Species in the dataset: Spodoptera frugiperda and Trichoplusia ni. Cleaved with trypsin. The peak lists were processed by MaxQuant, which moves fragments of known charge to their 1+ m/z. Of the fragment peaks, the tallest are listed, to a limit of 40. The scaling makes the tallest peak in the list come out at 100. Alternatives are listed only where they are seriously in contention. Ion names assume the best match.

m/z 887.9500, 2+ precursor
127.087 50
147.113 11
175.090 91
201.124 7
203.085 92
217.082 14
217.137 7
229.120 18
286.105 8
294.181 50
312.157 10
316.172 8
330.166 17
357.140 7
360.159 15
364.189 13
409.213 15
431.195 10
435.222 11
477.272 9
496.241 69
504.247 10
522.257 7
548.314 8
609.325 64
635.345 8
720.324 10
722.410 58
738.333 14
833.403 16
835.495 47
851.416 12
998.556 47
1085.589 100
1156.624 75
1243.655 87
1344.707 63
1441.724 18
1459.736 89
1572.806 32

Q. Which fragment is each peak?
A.
| m/z | ion |
|---|---|
| 147.11 | y1 +K |
| 294.18 | y2 +F |
| 409.21 | y3 +D |
| 496.24 | y4 +S |
| 609.33 | y5 +L |
| 722.41 | y6 +L |
| 835.50 | y7 +L |
| 998.56 | y8 +Y |
| 1085.59 | y9 +S |
| 1156.62 | y10 +A |
| 1243.66 | y11 +S |
| 1344.71 | y12 +T |
| 1459.74 | y13 +D |
| 1572.81 | y14 +L |
| 203.09 | b2 +AM |
| 316.17 | b3 +L |
| 431.20 | b4 +D |
| 1441.72 | y13-H2O |
| 175.09 | a2 |
| 201.12 | int(LS) |
| 217.08 | int(DT) |
| 229.12 | int(LD) |
| 312.16 | int(LDT-H2O) |
| 330.17 | int(LDT) |
| 360.16 | int(MLD) |
| 364.19 | int(SYL) |
| 435.22 | int(ASYL) |
| 477.27 | int(SYLL) |

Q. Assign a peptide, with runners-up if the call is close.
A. AMLDTSASYLLLSDFK
Confidence: confident, 99%

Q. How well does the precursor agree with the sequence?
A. The computed m/z is 887.9502; the error is therefore -0.2 ppm.

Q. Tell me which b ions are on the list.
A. b2, b3 and b4.

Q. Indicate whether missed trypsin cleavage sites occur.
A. No site was missed.

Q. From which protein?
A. LOW QUALITY PROTEIN: enhancer of mRNA-decapping protein 4 (LOC118273582, A0A9R0ENE5, Spodoptera frugiperda), residues 351 to 366 (other genes whose proteins hold it: 2).